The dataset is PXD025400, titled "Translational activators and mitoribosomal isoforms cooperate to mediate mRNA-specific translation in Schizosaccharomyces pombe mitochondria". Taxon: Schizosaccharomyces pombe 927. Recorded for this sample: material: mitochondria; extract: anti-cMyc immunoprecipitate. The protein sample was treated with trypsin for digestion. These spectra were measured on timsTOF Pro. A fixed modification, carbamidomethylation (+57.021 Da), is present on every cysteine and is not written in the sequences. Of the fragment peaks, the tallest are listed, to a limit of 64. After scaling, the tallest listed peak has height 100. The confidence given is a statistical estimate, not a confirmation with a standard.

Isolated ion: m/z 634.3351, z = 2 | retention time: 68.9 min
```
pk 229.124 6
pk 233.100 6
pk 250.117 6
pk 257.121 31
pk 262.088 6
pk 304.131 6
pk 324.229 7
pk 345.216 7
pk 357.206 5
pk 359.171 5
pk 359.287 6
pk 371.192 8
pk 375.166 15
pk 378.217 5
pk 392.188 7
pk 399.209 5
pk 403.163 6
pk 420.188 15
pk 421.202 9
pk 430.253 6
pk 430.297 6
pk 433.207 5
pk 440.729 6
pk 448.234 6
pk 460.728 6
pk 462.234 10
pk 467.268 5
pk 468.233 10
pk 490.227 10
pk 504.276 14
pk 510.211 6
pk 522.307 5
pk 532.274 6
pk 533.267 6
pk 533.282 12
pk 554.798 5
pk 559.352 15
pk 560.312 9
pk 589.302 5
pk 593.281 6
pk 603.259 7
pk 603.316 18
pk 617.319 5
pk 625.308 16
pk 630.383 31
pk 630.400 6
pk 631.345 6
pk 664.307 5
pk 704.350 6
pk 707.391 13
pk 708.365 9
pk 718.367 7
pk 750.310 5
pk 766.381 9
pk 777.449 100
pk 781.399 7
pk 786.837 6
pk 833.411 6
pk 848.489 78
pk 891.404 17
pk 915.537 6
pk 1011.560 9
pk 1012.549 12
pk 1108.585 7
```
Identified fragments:
y4: 430.297
y5 +E: 559.352
y6 +A: 630.383
y7 +F: 777.449
y8 +A: 848.489
y9 +Y: 1011.560
b3 +AAN: 257.121
b4 +Y: 420.188
y10-NH3: 1108.585
y10-NH3++: 554.798
b4-NH3: 403.163
b9-H2O: 891.404
Best match: AANYAFAEAIVK (0.99)
Formula: C59H90N14O17
Share of listed intensity explained: 45%
Species: Schizosaccharomyces pombe
Measured neutral mass: 1266.656 Da
Order not fixed by the main ion series: A1-N3, A9-K12